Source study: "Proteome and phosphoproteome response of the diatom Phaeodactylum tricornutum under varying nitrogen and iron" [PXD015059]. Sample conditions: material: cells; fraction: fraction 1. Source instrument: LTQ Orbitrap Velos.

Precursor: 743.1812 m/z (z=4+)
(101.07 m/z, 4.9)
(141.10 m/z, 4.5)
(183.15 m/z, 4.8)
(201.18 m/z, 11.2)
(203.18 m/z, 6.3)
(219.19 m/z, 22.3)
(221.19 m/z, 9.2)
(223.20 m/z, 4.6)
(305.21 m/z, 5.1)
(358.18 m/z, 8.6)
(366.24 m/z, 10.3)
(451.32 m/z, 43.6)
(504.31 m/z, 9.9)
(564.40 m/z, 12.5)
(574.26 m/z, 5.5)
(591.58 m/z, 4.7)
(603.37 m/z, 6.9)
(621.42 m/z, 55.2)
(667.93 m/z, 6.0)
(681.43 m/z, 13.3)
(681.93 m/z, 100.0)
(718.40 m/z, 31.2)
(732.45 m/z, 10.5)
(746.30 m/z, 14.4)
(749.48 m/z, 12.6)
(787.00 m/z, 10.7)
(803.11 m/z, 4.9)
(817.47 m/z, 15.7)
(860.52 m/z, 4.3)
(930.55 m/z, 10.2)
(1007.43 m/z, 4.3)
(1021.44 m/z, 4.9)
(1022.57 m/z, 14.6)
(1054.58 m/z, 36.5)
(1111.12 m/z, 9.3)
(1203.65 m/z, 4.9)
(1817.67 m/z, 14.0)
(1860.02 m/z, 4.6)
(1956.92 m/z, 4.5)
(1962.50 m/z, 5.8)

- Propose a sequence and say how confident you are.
  [iTRAQ8plex]-AGAVDVIK[iTRAQ8plex]PIM[Oxidation]SEGDLQGLK[iTRAQ8plex] 95%

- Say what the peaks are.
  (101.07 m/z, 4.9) [imm Q]
(141.10 m/z, 4.5) [?]
(183.15 m/z, 4.8) [?]
(201.18 m/z, 11.2) [?]
(203.18 m/z, 6.3) [?]
(219.19 m/z, 22.3) [?]
(221.19 m/z, 9.2) [?]
(223.20 m/z, 4.6) [?]
(305.21 m/z, 5.1) [?]
(358.18 m/z, 8.6) [internal PIM[Oxidation]]
(366.24 m/z, 10.3) [?]
(451.32 m/z, 43.6) [y1]
(504.31 m/z, 9.9) [b3]
(564.40 m/z, 12.5) [y2]
(574.26 m/z, 5.5) [internal PIM[Oxidation]SE]
(591.58 m/z, 4.7) [?]
(603.37 m/z, 6.9) [b4]
(621.42 m/z, 55.2) [y3]
(667.93 m/z, 6.0) [?]
(681.43 m/z, 13.3) [?]
(681.93 m/z, 100.0) [b8(2+)]
(718.40 m/z, 31.2) [b5]
(732.45 m/z, 10.5) [y4-NH3]
(746.30 m/z, 14.4) [?]
(749.48 m/z, 12.6) [y4]
(787.00 m/z, 10.7) [b10(2+)]
(803.11 m/z, 4.9) [?]
(817.47 m/z, 15.7) [b6]
(860.52 m/z, 4.3) [b11(2+)]
(930.55 m/z, 10.2) [b7]
(1007.43 m/z, 4.3) [?]
(1021.44 m/z, 4.9) [?]
(1022.57 m/z, 14.6) [?]
(1054.58 m/z, 36.5) [b15(2+)]
(1111.12 m/z, 9.3) [b16(2+)]
(1203.65 m/z, 4.9) [b18(2+)]
(1817.67 m/z, 14.0) [?]
(1860.02 m/z, 4.6) [?]
(1956.92 m/z, 4.5) [?]
(1962.50 m/z, 5.8) [?]